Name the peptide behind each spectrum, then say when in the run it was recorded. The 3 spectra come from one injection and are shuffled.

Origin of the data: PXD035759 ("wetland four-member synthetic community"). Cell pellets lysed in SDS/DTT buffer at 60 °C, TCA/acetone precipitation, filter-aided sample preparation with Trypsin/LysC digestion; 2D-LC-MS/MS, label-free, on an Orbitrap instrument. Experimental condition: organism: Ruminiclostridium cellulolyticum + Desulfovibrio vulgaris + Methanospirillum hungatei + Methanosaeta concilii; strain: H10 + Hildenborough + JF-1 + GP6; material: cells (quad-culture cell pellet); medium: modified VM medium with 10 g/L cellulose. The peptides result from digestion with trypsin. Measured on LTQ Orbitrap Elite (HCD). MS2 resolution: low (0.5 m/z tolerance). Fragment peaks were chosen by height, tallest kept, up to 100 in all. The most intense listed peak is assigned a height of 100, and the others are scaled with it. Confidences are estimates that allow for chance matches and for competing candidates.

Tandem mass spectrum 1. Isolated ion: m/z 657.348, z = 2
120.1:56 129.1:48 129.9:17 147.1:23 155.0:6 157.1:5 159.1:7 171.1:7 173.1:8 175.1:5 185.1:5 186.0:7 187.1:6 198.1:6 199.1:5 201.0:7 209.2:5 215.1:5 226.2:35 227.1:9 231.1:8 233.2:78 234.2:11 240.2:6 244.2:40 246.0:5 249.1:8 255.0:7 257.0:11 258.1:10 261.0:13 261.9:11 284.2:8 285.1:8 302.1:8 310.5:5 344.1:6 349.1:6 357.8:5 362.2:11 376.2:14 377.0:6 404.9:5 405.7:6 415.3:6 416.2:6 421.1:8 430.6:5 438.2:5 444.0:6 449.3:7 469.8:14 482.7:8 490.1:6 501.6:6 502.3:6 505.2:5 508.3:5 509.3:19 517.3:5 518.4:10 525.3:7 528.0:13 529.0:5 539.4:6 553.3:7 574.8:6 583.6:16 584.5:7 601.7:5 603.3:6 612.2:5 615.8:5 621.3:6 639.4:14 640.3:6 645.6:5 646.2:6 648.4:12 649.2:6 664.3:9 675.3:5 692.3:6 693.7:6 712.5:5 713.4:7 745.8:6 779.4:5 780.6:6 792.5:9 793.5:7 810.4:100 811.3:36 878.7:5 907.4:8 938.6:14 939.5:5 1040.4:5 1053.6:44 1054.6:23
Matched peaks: {"y1 +K": 147.1, "y3 +SQ": 362.2, "y4 +F": 509.3, "y6 +GF": 713.4, "y7 +P": 810.4, "y8 +K": 938.6, "y8 2+": 469.8, "y9 +D": 1053.6, "b2 +FI": 261.0, "b3 +D": 376.2, "y1-H2O": 129.1, "y5-NH3": 639.4, "y7-H2O": 792.5, "y9-H2O 2+": 518.4, "a2": 233.2, "parent-H2O 2+": 648.4, "y7 13C": 811.3, "y8 13C": 939.5, "y9 13C": 1054.6}
Candidate: FIDKPGFFSQK (prob. 99%)
Eluted at 34.2 min

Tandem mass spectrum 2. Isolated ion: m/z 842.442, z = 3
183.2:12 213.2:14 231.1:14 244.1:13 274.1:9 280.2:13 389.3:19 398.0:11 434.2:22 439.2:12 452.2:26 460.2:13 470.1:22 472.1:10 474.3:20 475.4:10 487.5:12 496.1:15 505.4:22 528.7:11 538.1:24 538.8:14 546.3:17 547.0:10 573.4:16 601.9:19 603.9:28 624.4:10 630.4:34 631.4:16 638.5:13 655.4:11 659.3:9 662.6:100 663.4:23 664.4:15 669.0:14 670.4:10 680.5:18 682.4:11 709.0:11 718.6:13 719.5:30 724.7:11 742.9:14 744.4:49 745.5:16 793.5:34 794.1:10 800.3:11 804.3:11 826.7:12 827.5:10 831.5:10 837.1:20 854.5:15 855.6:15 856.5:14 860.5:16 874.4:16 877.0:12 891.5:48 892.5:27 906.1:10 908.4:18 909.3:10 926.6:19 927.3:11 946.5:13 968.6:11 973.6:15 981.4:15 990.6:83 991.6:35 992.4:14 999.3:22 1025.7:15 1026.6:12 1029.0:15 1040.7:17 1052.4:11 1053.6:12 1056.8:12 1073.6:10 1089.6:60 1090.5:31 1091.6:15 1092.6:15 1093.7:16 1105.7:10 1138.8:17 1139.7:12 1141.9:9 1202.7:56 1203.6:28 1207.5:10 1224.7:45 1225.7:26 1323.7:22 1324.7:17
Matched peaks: {"y3 +LEK": 389.3, "y5 +PS": 573.4, "y6 +G": 630.4, "y7 +N": 744.4, "y8 +M[Oxidation]": 891.5, "y9 +V": 990.6, "y10 +V": 1089.6, "y11 +L": 1202.7, "b8": 793.5, "b12": 1224.7, "b13 +V": 1323.7, "b13 2+": 662.6, "b20 2+": 1025.7, "y8-NH3": 874.4, "y9-NH3": 973.6, "y6 13C": 631.4, "y7 13C": 745.5, "y8 13C": 892.5, "y9 13C": 991.6, "y10 13C": 1090.5, "y11 13C": 1203.6, "b12 13C": 1225.7, "b13 13C": 1324.7}
Candidate: EPVGSPILDTTNVLVVM[Oxidation]NGPSLEK (prob. 98%)
Eluted at 50.0 min

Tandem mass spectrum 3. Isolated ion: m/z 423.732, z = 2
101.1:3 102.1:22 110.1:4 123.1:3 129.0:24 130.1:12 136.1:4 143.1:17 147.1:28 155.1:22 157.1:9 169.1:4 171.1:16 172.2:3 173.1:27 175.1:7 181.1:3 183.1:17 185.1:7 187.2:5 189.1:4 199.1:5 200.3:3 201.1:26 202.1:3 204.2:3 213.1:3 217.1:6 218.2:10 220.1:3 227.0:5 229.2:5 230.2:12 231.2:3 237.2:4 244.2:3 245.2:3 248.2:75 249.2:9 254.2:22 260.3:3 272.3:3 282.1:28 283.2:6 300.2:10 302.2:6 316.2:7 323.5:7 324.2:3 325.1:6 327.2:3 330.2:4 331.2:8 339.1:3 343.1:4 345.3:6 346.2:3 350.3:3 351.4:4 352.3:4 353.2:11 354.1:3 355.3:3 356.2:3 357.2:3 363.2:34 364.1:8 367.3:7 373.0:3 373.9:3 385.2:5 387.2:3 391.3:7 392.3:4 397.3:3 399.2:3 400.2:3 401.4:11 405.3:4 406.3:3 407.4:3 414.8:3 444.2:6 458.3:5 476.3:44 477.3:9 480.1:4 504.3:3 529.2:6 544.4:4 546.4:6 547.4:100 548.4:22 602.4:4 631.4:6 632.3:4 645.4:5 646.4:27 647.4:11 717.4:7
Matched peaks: {"y1 +K": 147.1, "y2 +T": 248.2, "y3 +D": 363.2, "y4 +L": 476.3, "y5 +A": 547.4, "y6 +V": 646.4, "y7 +A": 717.4, "b2 +EA": 201.1, "b3 +V": 300.2, "y1-H2O": 129.0, "y2-H2O": 230.2, "y3-H2O": 345.3, "y4-H2O": 458.3, "b2-H2O": 183.1, "b3-H2O": 282.1, "b4-H2O": 353.2, "a1": 102.1, "a2": 173.1, "b4-H2O 13C": 354.1, "y3 13C": 364.1, "y4 13C": 477.3, "y5 13C": 548.4, "y6 13C": 647.4}
Candidate: EAVALDTK (prob. 99%)
Eluted at 12.9 min